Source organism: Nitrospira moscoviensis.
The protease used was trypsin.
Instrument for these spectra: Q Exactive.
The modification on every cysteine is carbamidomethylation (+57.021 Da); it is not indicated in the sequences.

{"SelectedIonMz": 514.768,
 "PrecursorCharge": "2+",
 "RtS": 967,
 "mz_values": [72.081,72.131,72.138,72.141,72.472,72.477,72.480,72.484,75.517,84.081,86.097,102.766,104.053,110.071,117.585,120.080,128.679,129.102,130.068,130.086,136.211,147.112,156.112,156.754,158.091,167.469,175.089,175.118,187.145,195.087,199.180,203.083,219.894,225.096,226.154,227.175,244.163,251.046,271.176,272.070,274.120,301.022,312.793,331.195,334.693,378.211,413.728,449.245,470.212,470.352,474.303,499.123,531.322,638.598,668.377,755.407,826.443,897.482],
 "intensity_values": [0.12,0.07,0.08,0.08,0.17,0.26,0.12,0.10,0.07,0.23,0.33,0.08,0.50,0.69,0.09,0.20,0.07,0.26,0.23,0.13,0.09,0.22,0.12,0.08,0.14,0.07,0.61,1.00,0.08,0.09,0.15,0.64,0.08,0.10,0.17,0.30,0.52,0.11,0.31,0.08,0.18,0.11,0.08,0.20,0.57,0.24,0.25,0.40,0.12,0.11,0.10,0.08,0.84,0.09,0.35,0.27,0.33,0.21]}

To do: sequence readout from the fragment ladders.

Precursor neutral mass is 1027.521 Da (m/z 514.768, charge state 2+).

With water plus a proton (19.018) as the starting point, the y ladder from the C-terminus reads:
y1 175.118: +156.100 = R
y? 474.303: +299.185 = a gap, left open
y? 531.322: +57.019 = G
y? 668.377: +137.055 = H
y? 755.407: +87.030 = S
y? 826.443: +71.036 = A
y? 897.482: +71.039 = A
Gap between the last y ion and the whole peptide (MH+): 131.05 = M

The b-ion series, read from the N-terminus, with a start of 1.007 (one proton):
b2 203.083: +202.076 = maybe A + M, or D + S, or T + T; order not shown
b3 274.120: +71.037 = A

These singly charged ions give only part of the sequence: MAASHG(299.185 Da)R.

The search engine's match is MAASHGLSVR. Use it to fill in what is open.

LSV accounts for the 299.185 gap (calc. 299.185).
Calculated mass 1027.523 Da; observed 1027.521 Da.

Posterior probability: 99%
Fragment assignments: immonium V (72.081), immonium L/I (86.097), immonium M (104.053), immonium H (110.071), y1-NH3 (158.091), a2 (175.089), y1 (175.118), internal-HG (195.087), b2 (203.083), internal-SH (225.096), b3 (274.120), y6^2+ (334.693), y7^2+ (378.211), y8^2+ (413.728), y9^2+ (449.245), y4 (474.303), y5 (531.322), y6 (668.377), y7 (755.407), y8 (826.443), y9 (897.482)